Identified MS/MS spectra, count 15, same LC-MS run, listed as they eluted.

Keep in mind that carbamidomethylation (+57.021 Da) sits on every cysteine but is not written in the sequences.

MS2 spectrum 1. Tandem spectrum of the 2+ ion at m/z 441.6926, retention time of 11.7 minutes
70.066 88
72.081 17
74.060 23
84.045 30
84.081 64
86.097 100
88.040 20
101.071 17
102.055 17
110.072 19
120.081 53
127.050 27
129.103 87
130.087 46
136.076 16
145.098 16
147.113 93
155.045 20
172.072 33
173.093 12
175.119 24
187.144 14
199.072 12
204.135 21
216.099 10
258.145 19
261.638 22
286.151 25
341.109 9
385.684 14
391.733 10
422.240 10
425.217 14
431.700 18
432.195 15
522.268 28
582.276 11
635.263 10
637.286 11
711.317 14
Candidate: GNECFQK
P(correct): 99%
Next best: nothing close
Formula: C36H55N11O13S; Monoisotopic mass: 881.3702 Da; Precursor error: +0.6 ppm; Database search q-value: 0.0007; Organism: Mus musculus; Precursor neutral mass: 881.371 Da
Peaks accounted for:
imm. E-H2O: 84.045
imm. K-NH3: 84.081
imm. Q: 101.071
imm. E: 102.055
imm. F: 120.081
y1-H2O: 129.103
y1-NH3: 130.087
y1: 147.113
b2-NH3: 155.045
b2: 172.072
y2-NH3: 258.145
y3: 422.240
y4: 582.276
y5: 711.317

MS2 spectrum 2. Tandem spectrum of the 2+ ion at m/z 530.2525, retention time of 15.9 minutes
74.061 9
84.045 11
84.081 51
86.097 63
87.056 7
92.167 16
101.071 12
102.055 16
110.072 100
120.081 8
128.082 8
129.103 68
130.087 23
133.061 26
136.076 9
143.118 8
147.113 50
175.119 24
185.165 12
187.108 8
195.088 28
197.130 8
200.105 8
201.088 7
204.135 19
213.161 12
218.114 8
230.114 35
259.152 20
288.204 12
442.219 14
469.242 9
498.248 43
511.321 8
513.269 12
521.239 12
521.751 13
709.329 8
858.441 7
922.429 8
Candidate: HGSNLEAM(ox)GK
P(correct): 99%
Next best: nothing close
Formula: C42H70N14O16S; Monoisotopic mass: 1058.4815 Da; Precursor error: +8.4 ppm; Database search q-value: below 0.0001; Precursor neutral mass: 1058.490 Da
Peaks accounted for:
imm. E-H2O: 84.045
imm. K-NH3: 84.081
imm. L/I: 86.097
imm. N: 87.056
imm. E: 102.055
imm. H: 110.072
y1-H2O: 129.103
y1-NH3: 130.087
y1: 147.113
y2-NH3: 187.108
b2: 195.088
y2: 204.135
parent-CH4SO^2: 498.248
parent-H2O^2: 521.239
b7: 709.329
y9: 922.429

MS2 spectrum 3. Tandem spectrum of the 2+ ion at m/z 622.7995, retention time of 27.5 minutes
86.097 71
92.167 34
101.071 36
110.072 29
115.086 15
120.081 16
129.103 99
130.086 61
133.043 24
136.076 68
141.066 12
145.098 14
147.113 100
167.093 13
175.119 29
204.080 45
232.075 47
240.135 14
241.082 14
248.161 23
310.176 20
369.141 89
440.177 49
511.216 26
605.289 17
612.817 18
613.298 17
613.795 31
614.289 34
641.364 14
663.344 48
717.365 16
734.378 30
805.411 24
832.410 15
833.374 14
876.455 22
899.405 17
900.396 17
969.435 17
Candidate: (pyro)-QAEGAQSKADEK
P(correct): 85%
Next best: nothing close
Formula: C50H81N15O22; Monoisotopic mass: 1243.5681 Da; Precursor error: +13.2 ppm; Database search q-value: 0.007; Organism: Mus musculus; Precursor neutral mass: 1243.584 Da
Peaks accounted for:
imm. Q: 101.071
y1-H2O: 129.103
y1-NH3: 130.086
y1: 147.113
b4: 369.141
b5: 440.177
parent-H2O^2: 613.795
parent-NH3^2: 614.289
y7: 805.411
y8: 876.455
b10: 969.435

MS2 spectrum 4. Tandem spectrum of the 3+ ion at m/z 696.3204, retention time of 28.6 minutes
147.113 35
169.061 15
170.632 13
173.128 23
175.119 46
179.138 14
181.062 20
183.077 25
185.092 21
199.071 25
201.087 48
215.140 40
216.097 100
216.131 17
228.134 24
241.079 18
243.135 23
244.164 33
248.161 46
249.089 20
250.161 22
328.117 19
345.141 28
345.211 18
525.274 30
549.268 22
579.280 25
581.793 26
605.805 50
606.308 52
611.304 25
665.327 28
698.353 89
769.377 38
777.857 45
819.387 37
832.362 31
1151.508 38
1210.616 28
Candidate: SQETSCPSPASSVASHETPK
P(correct): 99%
Next best: nothing close
Formula: C84H135N25O35S; Monoisotopic mass: 2085.9273 Da; Precursor error: +5.8 ppm; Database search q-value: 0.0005; Organism: Mus musculus; Precursor neutral mass: 2085.939 Da
Peaks accounted for:
y1: 147.113
int. PS: 185.092
b2-NH3: 199.071
b2: 216.097
y2: 244.164
b3-NH3: 328.117
b3: 345.141
y3: 345.211
y12^2: 605.805
y12^2+i: 606.308
y5: 611.304
y6: 698.353
y7: 769.377
y15^2: 777.857
y12: 1210.616

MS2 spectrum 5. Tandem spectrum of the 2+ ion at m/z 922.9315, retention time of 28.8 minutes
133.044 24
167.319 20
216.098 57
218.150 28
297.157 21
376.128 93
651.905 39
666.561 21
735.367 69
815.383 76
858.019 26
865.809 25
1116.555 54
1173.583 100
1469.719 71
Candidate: SQCPAQGPAGSNEETIAK
P(correct): 90%
Next best: nothing close
Formula: C74H121N23O30S; Monoisotopic mass: 1843.8370 Da; Precursor error: +6.2 ppm; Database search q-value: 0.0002; Organism: Mus musculus; Precursor neutral mass: 1843.848 Da
Peaks accounted for:
imm. C(cam): 133.044
b2: 216.098
y2: 218.150
int. PAQ: 297.157
b3: 376.128
y15^2: 735.367
y16^2: 815.383
y11: 1116.555
y12: 1173.583
y15: 1469.719

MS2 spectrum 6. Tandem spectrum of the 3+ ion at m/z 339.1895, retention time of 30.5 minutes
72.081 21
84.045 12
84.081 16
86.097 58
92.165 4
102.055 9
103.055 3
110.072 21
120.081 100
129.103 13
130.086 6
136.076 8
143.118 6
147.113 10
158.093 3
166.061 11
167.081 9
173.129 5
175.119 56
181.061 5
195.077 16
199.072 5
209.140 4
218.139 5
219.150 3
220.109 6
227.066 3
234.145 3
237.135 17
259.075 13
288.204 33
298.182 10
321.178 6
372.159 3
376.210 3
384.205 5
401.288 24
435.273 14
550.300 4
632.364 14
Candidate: FVHPTLSSK
P(correct): 99%
Next best: nothing close
Formula: C47H74N12O13; Monoisotopic mass: 1014.5498 Da; Precursor error: -3.1 ppm; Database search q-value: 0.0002; Organism: Mus musculus; Precursor neutral mass: 1014.547 Da
Peaks accounted for:
imm. V: 72.081
imm. K-NH3: 84.081
imm. L/I: 86.097
imm. H: 110.072
imm. F: 120.081
y1-H2O: 129.103
y1-NH3: 130.086
y1: 147.113
int. VH-CO: 209.140
a2: 219.150
y2: 234.145
int. VH: 237.135
y3: 321.178
y7-H2O^2: 376.210
b3: 384.205
y6: 632.364

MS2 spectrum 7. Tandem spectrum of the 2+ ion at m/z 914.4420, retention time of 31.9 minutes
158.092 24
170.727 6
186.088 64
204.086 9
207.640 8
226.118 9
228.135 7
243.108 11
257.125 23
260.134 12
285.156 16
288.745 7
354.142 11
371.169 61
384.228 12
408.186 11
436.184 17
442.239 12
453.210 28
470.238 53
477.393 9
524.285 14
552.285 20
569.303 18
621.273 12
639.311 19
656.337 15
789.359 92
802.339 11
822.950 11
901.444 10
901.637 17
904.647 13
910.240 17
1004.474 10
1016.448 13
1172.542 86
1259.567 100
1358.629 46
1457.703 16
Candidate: NAGQVVSPQSAPACAENK
P(correct): 90%
Next best: nothing close
Formula: C74H122N24O28S; Monoisotopic mass: 1826.8581 Da; Precursor error: +6.2 ppm; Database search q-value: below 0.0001; Organism: Mus musculus; Precursor neutral mass: 1826.869 Da
Peaks accounted for:
a2: 158.092
b2: 186.088
int. PQ: 226.118
int. QV: 228.135
b3: 243.108
int. AGQ: 257.125
int. GQV: 285.156
b4-NH3: 354.142
b4: 371.169
a5: 442.239
b5-NH3: 453.210
b5: 470.238
b6-NH3: 552.285
b6: 569.303
y5: 621.273
b7-NH3: 639.311
b7: 656.337
y7: 789.359
y11: 1172.542
y12: 1259.567
y13: 1358.629
y14: 1457.703

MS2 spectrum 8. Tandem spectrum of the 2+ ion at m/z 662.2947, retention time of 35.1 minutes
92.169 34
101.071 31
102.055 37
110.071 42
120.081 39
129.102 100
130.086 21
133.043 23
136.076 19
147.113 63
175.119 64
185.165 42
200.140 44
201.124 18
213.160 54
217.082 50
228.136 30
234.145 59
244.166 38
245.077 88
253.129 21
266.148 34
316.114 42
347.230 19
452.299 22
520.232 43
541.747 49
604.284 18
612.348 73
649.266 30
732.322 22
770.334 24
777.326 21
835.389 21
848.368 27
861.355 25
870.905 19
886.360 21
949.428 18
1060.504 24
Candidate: FDSLEDSPEER
P(correct): 90%
Next best: nothing close
Formula: C55H82N14O24; Monoisotopic mass: 1322.5626 Da; Precursor error: +9.2 ppm; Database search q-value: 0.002; Organism: Mus musculus; Precursor neutral mass: 1322.575 Da
Peaks accounted for:
imm. E: 102.055
imm. F: 120.081
y1: 175.119
y6: 732.322
y7: 861.355

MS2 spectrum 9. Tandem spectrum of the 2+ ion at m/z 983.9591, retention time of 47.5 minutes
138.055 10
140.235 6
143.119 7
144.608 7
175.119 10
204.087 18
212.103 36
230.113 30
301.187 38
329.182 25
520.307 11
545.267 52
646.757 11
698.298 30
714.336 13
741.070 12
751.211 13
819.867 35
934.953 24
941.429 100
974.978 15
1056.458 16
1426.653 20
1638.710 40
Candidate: ASAVPDPSSVDPPSDPSADR
P(correct): 90%
Next best: nothing close
Formula: C81H127N23O34; Monoisotopic mass: 1965.8916 Da; Precursor error: +6.1 ppm; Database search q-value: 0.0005; Organism: Mus musculus; Precursor neutral mass: 1965.904 Da
Peaks accounted for:
y1: 175.119
b3-H2O: 212.103
b3: 230.113
a4: 301.187
b4: 329.182
y5: 545.267
y16^2: 819.867
y9: 941.429
y10: 1056.458
y14: 1426.653
y16: 1638.710

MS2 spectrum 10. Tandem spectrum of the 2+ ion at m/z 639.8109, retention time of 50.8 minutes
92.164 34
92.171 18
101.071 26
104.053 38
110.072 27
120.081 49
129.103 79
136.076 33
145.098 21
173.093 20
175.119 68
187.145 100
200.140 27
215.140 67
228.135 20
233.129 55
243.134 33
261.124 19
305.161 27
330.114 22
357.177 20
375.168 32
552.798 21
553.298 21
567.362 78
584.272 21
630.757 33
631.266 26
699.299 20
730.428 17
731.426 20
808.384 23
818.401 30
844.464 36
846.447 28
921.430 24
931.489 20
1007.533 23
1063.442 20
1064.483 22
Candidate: DTMLEQDITGR
P(correct): 90%
Next best: nothing close
Formula: C51H87N15O21S; Monoisotopic mass: 1277.5922 Da; Precursor error: +11.8 ppm; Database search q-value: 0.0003; Organism: Mus musculus; Precursor neutral mass: 1277.607 Da
Peaks accounted for:
imm. Q: 101.071
imm. M: 104.053
y1: 175.119
b3-H2O: 330.114
y7: 818.401
y8: 931.489
Likely also present: ATPYNYPVPVR, charge 2, m/z 638.84; its peaks: b2 173.093, y5 567.362, y6 730.428, y7 844.464, y8 1007.533

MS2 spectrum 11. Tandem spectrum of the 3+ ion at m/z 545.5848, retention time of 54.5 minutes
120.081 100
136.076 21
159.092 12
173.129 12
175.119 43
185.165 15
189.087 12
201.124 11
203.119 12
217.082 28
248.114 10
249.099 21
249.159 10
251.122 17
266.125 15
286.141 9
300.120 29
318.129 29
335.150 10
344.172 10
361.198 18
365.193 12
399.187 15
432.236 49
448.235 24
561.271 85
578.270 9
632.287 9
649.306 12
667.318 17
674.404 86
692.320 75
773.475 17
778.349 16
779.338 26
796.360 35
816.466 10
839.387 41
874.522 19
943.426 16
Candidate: QHVGSSAEFMEAWR
P(correct): 99%
Next best: nothing close
Formula: C71H103N21O22S; Monoisotopic mass: 1633.7307 Da; Precursor error: +1.1 ppm; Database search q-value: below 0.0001; Organism: Mus musculus; Precursor neutral mass: 1633.733 Da
Peaks accounted for:
imm. F: 120.081
imm. W: 159.092
y1: 175.119
b2-H2O: 248.114
b2-NH3: 249.099
b2: 266.125
y2-NH3: 344.172
y2: 361.198
b3: 365.193
y3: 432.236
b6-H2O: 578.270
b7-H2O: 649.306
b7: 667.318
y5: 692.320
b8-H2O: 778.349
b8-NH3: 779.338
b8: 796.360
y6: 839.387
b9: 943.426

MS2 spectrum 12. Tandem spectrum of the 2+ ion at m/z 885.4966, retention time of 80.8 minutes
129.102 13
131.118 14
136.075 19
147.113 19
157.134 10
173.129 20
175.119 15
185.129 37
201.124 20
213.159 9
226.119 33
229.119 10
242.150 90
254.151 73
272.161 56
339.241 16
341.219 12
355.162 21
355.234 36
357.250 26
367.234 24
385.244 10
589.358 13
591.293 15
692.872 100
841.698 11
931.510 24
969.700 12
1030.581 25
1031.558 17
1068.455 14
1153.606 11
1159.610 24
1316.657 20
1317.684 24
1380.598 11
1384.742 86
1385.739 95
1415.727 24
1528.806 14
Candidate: LQIVEQQNLIDELSK
P(correct): 90%
Next best: nothing close
Formula: C77H132N20O27; Monoisotopic mass: 1768.9571 Da; Precursor error: +12.2 ppm; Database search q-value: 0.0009; Organism: Mus musculus; Precursor neutral mass: 1768.979 Da
Peaks accounted for:
y1-H2O: 129.102
y1: 147.113
b2: 242.150
int. QIV: 341.219
b3: 355.234
y5: 591.293
y8: 931.510
y11: 1316.657
y12: 1415.727
y13: 1528.806
Likely also present: IASLPQEVQDVSLLEK, charge 2, m/z 884.99; its peaks: b2 185.129, b3 272.161, b4 385.244, y5 589.358, y9 1030.581, y10 1159.610

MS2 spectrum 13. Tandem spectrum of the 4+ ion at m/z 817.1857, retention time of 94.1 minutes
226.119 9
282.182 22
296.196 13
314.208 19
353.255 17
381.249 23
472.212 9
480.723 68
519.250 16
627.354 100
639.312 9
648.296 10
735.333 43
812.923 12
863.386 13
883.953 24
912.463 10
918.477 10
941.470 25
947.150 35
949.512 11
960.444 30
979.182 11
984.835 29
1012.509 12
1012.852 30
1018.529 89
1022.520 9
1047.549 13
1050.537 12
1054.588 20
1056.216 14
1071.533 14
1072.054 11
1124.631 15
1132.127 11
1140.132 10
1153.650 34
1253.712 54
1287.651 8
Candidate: VLTLSERPLDFLDLERPLPTPQSEEQSR
P(correct): 99%
Next best: nothing close
Formula: C143H233N39O48; Monoisotopic mass: 3264.6990 Da; Precursor error: +4.5 ppm; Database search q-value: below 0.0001; Organism: Mus musculus; Precursor neutral mass: 3264.714 Da
Peaks accounted for:
int. PQ: 226.119
b3-H2O: 296.196
b3: 314.208
y8-NH3^2: 472.212
y8^2: 480.723
y4: 519.250
b11-H2O^2: 627.354
y5: 648.296
y6: 735.333
parent-NH3^4: 812.923
y7: 863.386
y15^2: 883.953
y16^2: 941.470
y24^3: 947.150
b16^2: 949.512
y8: 960.444
y25^3: 984.835
y26^3: 1018.529
b18^2: 1054.588
y27^3: 1056.216
y18^2: 1071.533
b10: 1124.631
b20^2: 1153.650
b11-H2O: 1253.712

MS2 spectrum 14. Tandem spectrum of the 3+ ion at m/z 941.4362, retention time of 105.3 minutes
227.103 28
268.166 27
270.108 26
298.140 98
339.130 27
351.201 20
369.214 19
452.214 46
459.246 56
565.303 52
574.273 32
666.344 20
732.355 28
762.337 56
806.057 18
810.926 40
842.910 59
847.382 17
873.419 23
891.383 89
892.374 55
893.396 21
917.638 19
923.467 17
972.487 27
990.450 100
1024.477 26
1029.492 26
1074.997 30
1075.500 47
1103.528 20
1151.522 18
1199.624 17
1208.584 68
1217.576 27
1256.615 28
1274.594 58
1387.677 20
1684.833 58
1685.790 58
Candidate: MCDPGM(ox)TAFEPEALGNLVEGLDFHR
P(correct): 85%
Next best: nothing close
Formula: C121H184N32O40S3; Monoisotopic mass: 2821.2510 Da; Precursor error: +12.7 ppm; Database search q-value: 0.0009; Organism: Mus musculus; Precursor neutral mass: 2821.287 Da
Peaks accounted for:
y3: 459.246
y4: 574.273
y22^3: 806.057
y7: 873.419
y8: 972.487
y10: 1199.624
y22^2: 1208.584

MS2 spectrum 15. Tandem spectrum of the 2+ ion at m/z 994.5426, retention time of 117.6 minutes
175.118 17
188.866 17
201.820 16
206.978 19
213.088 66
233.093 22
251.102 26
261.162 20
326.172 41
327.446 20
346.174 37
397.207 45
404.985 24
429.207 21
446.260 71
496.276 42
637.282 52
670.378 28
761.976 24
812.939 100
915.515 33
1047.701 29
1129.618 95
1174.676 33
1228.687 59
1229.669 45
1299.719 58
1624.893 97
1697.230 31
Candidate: YSIPDLAVDVEQVIGLEK
P(correct): 90%
Next best: nothing close
Formula: C90H146N20O30; Monoisotopic mass: 1987.0514 Da; Precursor error: +9.7 ppm; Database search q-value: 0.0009; Organism: Mus musculus; Precursor neutral mass: 1987.071 Da
Peaks accounted for:
int. PD: 213.088
b2-H2O: 233.093
b2: 251.102
int. IPD: 326.172
b3-H2O: 346.174
int. PDLA: 397.207
y4: 446.260
int. PDLAV: 496.276
y15^2: 812.939
y8: 915.515
y10: 1129.618
y11: 1228.687
y12: 1299.719
y15: 1624.893

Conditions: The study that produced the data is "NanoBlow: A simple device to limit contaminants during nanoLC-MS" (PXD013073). Taxon: Mus musculus. Whole mouse brain lysed in SDC, reduced/alkylated, trypsin digested, HLB-SPE cleanup; Easy-nLC 1000 with 7 cm C18-AQ column, 12 or 120 min gradients, Q Exactive positive mode, top-15 DDA HCD. Recorded for this sample: material: brain tryptic digest; dose: 100 ng peptide injected. The proteins were cleaved with trypsin. The measurements used Q Exactive as the mass spectrometer and HCD for fragmentation.